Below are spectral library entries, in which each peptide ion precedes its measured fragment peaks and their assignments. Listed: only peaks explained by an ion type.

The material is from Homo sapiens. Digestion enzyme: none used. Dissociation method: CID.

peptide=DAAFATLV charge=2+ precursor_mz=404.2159
690.345|100 b(7);
672.335|68 b(7)-H2O;
621.360|13 y(6);
603.349|8 y(6)-H2O;
577.261|36 b(6);
559.250|9 b(6)-H2O;
550.323|19 y(5);
532.313|2 y(5)-H2O;
476.213|30 b(5);
387.164|75 b(4)-H2O;
385.243|4 y(4)-H2O;
332.217|22 y(3);
258.108|26 b(3);
231.170|34 y(2);
215.138|2 int(TL);
187.071|18 b(2);
159.076|9 a(2);
118.086|11 y(1)
Conf.: 0.99

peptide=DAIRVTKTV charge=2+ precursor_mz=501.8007
784.466|100 b(7);
703.443|2 y(6);
656.372|16 b(6);
638.362|3 b(6)-H2O;
555.324|5 b(5);
456.256|4 b(4);
444.287|21 y(8) 2+;
443.260|52 b(8) 2+;
435.283|4 y(8)-H2O 2+;
434.255|14 b(8)-H2O 2+;
392.737|2 b(7) 2+;
331.197|3 int(TKT);
329.217|3 y(3)-H2O;
219.133|14 y(2);
201.123|17 y(2)-H2O
Conf.: 0.99

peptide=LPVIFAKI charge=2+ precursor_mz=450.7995
787.507|18 y(7);
769.498|14 b(7);
690.454|44 y(6);
656.414|2 int(PVIFAK);
641.402|16 b(6);
591.386|27 y(5);
570.364|4 b(5);
528.318|3 int(PVIFA);
478.301|26 y(4);
460.291|2 y(4)-H2O;
423.295|9 b(4);
395.301|5 a(4);
394.257|100 y(7) 2+;
385.252|8 b(7) 2+;
347.207|2 int(FAK);
345.731|2 y(6) 2+;
331.233|4 y(3);
310.212|14 b(3);
260.197|4 y(2);
213.159|2 int(VI);
211.144|14 b(2);
200.139|2 int(AK);
197.128|4 int(PV);
185.164|3 int(VI-CO);
183.149|7 a(2);
169.133|2 int(PV-CO);
132.102|3 y(1)
Conf.: 0.99

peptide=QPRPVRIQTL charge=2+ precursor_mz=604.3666
982.612|4 y(8);
965.589|3 y(8)-NH3;
826.513|21 y(7);
578.338|3 b(5);
561.313|2 b(5)-NH3;
540.336|4 y(9) 2+;
538.818|21 b(9) 2+;
530.305|9 b(9)-NH3 2+;
491.810|100 y(8) 2+;
483.299|3 y(8)-NH3 2+;
482.806|3 y(8)-H2O 2+;
479.786|3 b(8)-NH3 2+;
365.192|3 b(3)-NH3;
358.719|2 b(6)-H2O 2+;
233.150|3 y(2);
208.107|5 b(2)-H2O
Conf.: 0.99

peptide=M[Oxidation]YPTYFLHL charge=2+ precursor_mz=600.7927
1035.524|3 y(8)-H2O;
932.422|3 b(7);
890.476|100 y(7);
872.463|17 y(7)-H2O;
819.336|1 b(6);
793.423|3 y(6);
759.382|3 int(PTYFLH);
692.379|4 y(5);
672.268|1 b(5);
654.259|2 b(5)-H2O;
568.792|16 prec-CH4SO 2+;
535.241|6 b(8) 2+;
529.312|6 y(4);
518.266|13 y(8)-H2O 2+;
509.205|3 b(4);
445.740|7 y(7) 2+;
408.159|1 b(3);
311.105|23 b(2);
283.110|36 a(2);
269.160|3 y(2)
Conf.: 0.99